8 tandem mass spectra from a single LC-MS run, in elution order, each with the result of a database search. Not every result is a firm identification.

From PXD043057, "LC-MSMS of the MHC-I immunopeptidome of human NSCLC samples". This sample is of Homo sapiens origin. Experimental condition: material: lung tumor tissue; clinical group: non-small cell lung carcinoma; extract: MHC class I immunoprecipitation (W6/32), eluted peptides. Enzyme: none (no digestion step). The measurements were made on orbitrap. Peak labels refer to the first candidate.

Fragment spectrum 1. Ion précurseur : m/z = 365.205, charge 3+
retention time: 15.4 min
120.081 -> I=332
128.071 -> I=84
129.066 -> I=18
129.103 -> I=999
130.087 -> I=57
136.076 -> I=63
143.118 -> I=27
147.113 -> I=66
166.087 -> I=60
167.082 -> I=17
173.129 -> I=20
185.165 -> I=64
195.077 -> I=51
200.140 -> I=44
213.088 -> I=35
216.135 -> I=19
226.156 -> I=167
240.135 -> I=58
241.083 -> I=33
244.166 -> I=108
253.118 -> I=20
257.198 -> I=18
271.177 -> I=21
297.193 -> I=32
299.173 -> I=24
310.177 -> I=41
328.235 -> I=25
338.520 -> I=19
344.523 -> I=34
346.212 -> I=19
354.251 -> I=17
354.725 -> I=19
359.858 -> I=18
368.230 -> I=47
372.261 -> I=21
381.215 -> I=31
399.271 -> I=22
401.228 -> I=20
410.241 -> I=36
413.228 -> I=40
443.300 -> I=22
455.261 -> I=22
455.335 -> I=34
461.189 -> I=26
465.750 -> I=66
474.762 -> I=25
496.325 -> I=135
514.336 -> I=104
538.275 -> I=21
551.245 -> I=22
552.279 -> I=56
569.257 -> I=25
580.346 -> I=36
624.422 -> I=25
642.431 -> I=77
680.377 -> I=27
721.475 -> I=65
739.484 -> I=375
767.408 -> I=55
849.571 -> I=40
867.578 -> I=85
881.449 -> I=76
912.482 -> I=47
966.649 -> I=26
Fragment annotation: 147.113 [y1+] | 310.177 [y2+] | 552.279 [y4+] | 680.377 [y5+] | 767.408 [y6+] | 881.449 [y7+] | 129.103 [y1-H2O+] | 130.087 [y1-NH3+] | 185.165 [a2+] | 136.076 [imm Y]
Match: VINSKNQYK (high)
Formula: C48H80N14O15
Share of listed intensity explained: 35%
Bond coverage: 6 of 8
Observed mass: 1092.593 Da

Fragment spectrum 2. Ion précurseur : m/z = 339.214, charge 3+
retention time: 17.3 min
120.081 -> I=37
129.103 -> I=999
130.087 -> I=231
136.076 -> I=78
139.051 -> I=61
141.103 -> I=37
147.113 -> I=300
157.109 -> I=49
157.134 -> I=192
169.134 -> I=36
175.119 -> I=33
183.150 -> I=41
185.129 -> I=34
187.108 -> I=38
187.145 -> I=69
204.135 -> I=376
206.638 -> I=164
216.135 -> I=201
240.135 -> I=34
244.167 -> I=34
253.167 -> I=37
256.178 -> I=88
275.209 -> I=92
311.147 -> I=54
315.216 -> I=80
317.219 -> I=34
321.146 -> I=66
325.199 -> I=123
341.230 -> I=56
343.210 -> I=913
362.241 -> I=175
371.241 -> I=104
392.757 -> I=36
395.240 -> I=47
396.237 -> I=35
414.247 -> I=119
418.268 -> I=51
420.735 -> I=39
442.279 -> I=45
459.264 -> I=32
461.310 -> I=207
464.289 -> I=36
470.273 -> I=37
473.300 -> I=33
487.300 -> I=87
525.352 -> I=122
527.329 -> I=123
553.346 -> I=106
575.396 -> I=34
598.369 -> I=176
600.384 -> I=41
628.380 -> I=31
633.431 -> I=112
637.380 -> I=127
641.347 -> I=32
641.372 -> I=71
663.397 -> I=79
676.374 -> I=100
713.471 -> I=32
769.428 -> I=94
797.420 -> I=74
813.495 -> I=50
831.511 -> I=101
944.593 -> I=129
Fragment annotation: 147.113 [y1+] | 204.135 [y2+] | 317.219 [y3+] | 418.268 [y4+] | 831.511 [y7+] | 944.593 [y8+] | 185.129 [b2+] | 341.230 [b3+] | 470.273 [b4+] | 598.369 [b5+] | 129.103 [y1-H2O+] | 130.087 [y1-NH3+] | 187.108 [y2-NH3+] | 813.495 [y7-H2O+] | 464.289 [y8-NH3++] | 157.134 [a2+] | 442.279 [a4+] | 396.237 [internal-REK-H2O] | 414.247 [internal-REK] | 527.329 [internal-IREK]
Match: AIREKTLGK (very high)
Formula: C44H82N14O13
Share of listed intensity explained: 43%
Bond coverage: 8 of 8
Observed mass: 1014.620 Da
Further peaks fit a co-eluting peptide: RVSPIVSKK, 3+, precursor 338.55. Ions: 256.178 [b2+] | 275.209 [y2+] | 343.210 [b3+] | 362.241 [y3+] | 461.310 [y4+] | 553.346 [b5+]

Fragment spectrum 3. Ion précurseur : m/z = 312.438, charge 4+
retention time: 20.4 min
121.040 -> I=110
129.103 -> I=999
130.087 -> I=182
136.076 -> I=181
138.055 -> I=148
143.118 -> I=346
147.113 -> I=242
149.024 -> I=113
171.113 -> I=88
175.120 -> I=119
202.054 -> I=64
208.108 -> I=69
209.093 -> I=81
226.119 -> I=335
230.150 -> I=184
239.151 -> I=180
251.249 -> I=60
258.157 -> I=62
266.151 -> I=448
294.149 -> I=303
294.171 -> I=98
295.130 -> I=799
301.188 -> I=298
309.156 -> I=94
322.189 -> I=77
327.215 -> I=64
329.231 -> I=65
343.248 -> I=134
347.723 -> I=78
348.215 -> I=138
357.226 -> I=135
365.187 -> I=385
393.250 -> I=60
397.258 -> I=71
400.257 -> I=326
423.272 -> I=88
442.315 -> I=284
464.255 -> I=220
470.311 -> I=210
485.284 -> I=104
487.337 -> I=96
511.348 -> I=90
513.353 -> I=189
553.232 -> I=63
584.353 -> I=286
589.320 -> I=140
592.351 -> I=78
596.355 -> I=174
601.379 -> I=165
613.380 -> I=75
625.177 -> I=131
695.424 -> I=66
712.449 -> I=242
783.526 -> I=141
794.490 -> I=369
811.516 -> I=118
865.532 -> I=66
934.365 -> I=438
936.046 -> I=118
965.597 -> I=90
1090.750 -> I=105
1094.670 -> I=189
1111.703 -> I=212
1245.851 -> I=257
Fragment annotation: 147.113 [y1+] | 294.149 [y2+] | 365.187 [y3+] | 464.255 [y4+] | 592.351 [y5+] | 171.113 [b2+] | 327.215 [b3+] | 129.103 [y1-H2O+] | 130.087 [y1-NH3+] | 230.150 [y2-CH4SO+] | 301.188 [y3-CH4SO+] | 400.257 [y4-CH4SO+] | 1111.703 [y10-CH4SO+] | 865.532 [b8-NH3+] | 143.118 [a2+]
Match: AVRTLNKVAM(+15.99)K (very high)
Formula: C53H99N17O15S
Share of listed intensity explained: 33%
Bond coverage: 7 of 10
Observed mass: 1245.723 Da

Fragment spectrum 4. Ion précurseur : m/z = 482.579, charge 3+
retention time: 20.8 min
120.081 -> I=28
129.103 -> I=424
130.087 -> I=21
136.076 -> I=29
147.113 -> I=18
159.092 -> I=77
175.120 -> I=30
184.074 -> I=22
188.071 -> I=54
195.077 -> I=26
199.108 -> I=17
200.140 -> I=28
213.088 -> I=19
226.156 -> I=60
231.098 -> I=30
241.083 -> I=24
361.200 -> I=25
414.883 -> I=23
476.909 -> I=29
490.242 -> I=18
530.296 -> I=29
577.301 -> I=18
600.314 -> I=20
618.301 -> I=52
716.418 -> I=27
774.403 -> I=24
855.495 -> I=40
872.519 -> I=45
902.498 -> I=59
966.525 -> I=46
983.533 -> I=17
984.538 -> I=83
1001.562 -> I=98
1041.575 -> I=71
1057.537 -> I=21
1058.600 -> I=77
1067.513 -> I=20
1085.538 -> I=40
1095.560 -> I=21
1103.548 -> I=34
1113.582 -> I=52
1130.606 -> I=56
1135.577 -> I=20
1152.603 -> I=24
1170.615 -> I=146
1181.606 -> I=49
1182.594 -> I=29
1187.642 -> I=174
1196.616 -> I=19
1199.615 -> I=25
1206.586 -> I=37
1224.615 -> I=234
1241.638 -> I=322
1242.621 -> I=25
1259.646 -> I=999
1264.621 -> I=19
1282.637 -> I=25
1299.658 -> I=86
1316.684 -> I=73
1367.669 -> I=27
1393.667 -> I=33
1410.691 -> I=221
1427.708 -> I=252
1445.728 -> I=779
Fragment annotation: 361.200 [y2+] | 490.242 [y3+] | 618.301 [y4+] | 774.403 [y5+] | 902.498 [y6+] | 1058.600 [y7+] | 1187.642 [y8+] | 1316.684 [y9+] | 1085.538 [b8+] | 1241.638 [b9+] | 1041.575 [y7-NH3+] | 1170.615 [y8-NH3+] | 1299.658 [y9-NH3+] | 241.083 [b2-H2O+] | 1224.615 [b9-NH3+] | 231.098 [a2+] | 1057.537 [a8+] | 476.909 [precursor-NH3+++] | 1445.728 [precursor+] | 159.092 [imm W]
Match: EEERKRQERW (very high)
Formula: C60H96N22O20
Share of listed intensity explained: 42%
Bond coverage: 9 of 9
Observed mass: 1444.715 Da

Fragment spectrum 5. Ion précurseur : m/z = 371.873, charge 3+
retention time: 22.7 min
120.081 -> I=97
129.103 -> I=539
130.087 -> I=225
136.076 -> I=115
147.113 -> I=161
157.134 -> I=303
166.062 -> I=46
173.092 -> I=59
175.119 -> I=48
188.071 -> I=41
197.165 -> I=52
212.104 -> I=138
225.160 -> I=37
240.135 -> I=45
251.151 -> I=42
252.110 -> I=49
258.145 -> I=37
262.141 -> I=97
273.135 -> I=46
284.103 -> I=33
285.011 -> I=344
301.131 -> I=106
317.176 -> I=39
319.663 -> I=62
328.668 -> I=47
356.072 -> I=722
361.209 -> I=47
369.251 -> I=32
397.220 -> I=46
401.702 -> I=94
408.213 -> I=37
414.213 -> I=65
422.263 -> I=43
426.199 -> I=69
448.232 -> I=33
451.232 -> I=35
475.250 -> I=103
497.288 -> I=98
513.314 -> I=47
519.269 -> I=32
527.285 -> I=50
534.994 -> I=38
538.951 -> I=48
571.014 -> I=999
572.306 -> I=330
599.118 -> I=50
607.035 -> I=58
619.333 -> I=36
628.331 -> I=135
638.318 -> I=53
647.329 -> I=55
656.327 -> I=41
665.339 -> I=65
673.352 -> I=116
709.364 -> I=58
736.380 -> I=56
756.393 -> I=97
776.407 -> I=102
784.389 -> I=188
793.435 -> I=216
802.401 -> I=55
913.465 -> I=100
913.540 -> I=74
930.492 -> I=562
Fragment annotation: 147.113 [y1+] | 262.141 [y2+] | 361.209 [y3+] | 475.250 [y4+] | 572.306 [y5+] | 709.364 [y6+] | 129.103 [y1-H2O+] | 130.087 [y1-NH3+] | 225.160 [b2-NH3+] | 736.380 [b6-NH3+] | 136.076 [imm Y]
Match: KIYHPNVDK (very high)
Formula: C51H80N14O14
Share of listed intensity explained: 22%
Bond coverage: 6 of 8
Observed mass: 1112.597 Da

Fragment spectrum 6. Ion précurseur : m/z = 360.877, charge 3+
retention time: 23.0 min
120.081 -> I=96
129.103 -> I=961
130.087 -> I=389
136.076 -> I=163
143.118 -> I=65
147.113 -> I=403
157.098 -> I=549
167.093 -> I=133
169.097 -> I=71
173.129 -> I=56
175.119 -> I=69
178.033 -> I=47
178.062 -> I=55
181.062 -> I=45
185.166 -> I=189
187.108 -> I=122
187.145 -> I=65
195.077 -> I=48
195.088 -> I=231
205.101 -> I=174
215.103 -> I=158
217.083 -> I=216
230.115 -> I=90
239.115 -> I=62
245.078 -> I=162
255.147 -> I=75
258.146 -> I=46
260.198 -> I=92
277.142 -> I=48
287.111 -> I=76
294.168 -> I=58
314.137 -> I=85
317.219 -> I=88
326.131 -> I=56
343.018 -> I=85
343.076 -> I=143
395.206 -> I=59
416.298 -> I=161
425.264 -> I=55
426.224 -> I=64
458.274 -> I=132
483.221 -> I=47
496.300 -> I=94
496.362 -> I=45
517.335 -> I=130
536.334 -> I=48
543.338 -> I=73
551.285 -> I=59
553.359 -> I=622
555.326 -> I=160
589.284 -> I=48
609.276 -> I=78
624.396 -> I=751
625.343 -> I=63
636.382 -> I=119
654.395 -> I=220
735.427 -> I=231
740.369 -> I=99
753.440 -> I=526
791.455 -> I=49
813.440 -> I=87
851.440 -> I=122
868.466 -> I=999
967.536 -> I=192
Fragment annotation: 147.113 [y1+] | 260.198 [y2+] | 416.298 [y3+] | 553.359 [y4+] | 624.396 [y5+] | 753.440 [y6+] | 868.466 [y7+] | 967.536 [y8+] | 129.103 [y1-H2O+] | 130.087 [y1-NH3+] | 536.334 [y4-NH3+] | 735.427 [y6-H2O+] | 851.440 [y7-NH3+] | 426.224 [y7-NH3++] | 185.166 [a2+] | 187.108 [internal-VD-CO] | 215.103 [internal-VD] | 217.083 [internal-DE-CO] | 245.078 [internal-DE] | 294.168 [internal-HR]
Match: IVDEAHRLK (moderate); else IVDEAHRIK (very low); else VIDEAHRIK (very low)
Observed mass: 1079.609 Da
Further peaks fit a co-eluting peptide: TMGHHTVGLK, 3+, precursor 360.86. Ions: 317.219 [y3+] | 517.335 [y5+] | 654.395 [y6+] | 791.455 [y7+]

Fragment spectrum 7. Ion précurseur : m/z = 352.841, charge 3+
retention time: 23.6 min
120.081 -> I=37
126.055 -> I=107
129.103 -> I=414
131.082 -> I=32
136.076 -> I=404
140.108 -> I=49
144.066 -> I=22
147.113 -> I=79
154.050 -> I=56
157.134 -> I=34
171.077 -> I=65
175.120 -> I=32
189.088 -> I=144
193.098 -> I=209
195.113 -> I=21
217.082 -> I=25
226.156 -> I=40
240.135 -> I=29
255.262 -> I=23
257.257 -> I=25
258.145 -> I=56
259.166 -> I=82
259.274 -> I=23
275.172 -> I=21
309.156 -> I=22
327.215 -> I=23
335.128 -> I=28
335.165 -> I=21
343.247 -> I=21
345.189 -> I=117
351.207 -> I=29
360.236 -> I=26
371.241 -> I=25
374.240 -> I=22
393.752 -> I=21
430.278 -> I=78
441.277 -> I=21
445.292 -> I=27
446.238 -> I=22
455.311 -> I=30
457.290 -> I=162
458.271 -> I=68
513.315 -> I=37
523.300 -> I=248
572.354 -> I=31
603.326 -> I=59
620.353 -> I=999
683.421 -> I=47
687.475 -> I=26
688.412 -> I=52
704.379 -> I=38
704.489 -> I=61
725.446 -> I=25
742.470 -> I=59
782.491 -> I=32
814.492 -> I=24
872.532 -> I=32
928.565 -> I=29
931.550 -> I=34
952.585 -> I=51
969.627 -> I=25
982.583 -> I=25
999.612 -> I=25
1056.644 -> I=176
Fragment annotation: 523.300 [y4+] | 620.353 [y5+] | 217.082 [b2+] | 603.326 [y5-NH3+] | 189.088 [a2+] | 446.238 [internal-YPGK] | 136.076 [imm Y]
Match: SEGYPGKRY (high)
Formula: C47H69N13O15
Share of listed intensity explained: 39%
Bond coverage: 3 of 8
Observed mass: 1055.501 Da

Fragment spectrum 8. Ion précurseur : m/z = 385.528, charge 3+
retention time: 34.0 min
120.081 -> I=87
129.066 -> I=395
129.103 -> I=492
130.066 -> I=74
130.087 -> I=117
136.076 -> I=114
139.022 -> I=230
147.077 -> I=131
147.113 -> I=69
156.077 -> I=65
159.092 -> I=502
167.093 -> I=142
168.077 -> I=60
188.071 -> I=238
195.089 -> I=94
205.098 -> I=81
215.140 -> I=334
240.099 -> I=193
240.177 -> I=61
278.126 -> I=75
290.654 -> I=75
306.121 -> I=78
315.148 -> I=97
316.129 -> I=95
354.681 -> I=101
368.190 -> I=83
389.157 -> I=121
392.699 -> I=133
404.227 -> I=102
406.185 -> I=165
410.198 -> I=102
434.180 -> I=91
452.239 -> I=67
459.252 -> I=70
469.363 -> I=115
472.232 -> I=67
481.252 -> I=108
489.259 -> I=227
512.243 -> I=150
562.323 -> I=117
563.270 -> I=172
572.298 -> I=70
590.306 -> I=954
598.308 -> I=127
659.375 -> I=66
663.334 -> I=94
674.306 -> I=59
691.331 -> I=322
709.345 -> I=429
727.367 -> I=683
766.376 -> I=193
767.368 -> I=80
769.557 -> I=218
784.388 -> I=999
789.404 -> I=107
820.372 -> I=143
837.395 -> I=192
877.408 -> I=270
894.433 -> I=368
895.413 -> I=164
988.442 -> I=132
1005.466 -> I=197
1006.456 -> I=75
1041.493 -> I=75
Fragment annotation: 205.098 [y1+] | 489.259 [y3+] | 590.306 [y4+] | 727.367 [y5+] | 784.388 [y6+] | 392.699 [y6++] | 1041.493 [y8+] | 315.148 [y2-H2O+] | 316.129 [y2-NH3+] | 472.232 [y3-NH3+] | 572.298 [y4-H2O+] | 766.376 [y6-H2O+] | 767.368 [y6-NH3+] | 894.433 [y7-H2O+] | 895.413 [y7-NH3+] | 512.243 [y8-H2O++] | 215.140 [a2+] | 167.093 [internal-GH-CO] | 195.089 [internal-GH] | 452.239 [internal-GHTR] | 159.092 [imm W]
Match: LEQGHTRQW (very high)
Formula: C50H75N17O15
Share of listed intensity explained: 47%
Bond coverage: 6 of 8
Observed mass: 1153.562 Da